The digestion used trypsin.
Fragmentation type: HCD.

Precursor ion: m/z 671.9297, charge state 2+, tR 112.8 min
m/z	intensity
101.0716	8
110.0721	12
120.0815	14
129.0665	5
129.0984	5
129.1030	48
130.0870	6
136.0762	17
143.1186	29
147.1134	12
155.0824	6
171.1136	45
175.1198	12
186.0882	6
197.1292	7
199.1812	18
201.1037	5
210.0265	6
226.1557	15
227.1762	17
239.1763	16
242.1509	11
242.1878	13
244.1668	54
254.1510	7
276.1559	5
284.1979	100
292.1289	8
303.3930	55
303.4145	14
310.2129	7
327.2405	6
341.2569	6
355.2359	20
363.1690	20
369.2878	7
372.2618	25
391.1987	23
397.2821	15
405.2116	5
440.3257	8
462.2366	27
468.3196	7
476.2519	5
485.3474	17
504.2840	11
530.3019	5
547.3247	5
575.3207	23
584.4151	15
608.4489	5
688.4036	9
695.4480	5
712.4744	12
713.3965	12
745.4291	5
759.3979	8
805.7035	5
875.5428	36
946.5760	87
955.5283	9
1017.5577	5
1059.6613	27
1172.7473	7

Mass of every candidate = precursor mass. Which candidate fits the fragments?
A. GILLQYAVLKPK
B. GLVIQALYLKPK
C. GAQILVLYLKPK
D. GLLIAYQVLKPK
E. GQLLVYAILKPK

D, i.e. GLLIAYQVLKPK. Tally of matched b and y ions: 12 for A, 7 for B, 6 for C, 14 for D and 6 for E.

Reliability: confident
Annotated peaks: y_1 = 147.1134, y_2 = 244.1668, y_3 = 372.2618, y_4 = 485.3474, y_5 = 584.4151, y_6 = 712.4744, y_7 = 875.5428, y_8 = 946.5760, y_9 = 1059.6613, y_10 = 1172.7473, b_2 = 171.1136, b_3 = 284.1979, b_4 = 397.2821, b_5 = 468.3196, y_1-H2O = 129.1030, y_1-NH3 = 130.0870, y_2-H2O = 226.1557, y_3-NH3 = 355.2359, y_6-NH3 = 695.4480, a_2 = 143.1186, a_4 = 369.2878, a_5 = 440.3257, internal LL-CO = 199.1812, internal LL = 227.1762, internal LK = 242.1878, internal YQ = 292.1289, internal VLK = 341.2569, internal AYQ = 363.1690, internal YQV = 391.1987, internal AYQV = 462.2366, internal IAYQ = 476.2519, internal YQVL = 504.2840, immonium Q = 101.0716, immonium Y = 136.0762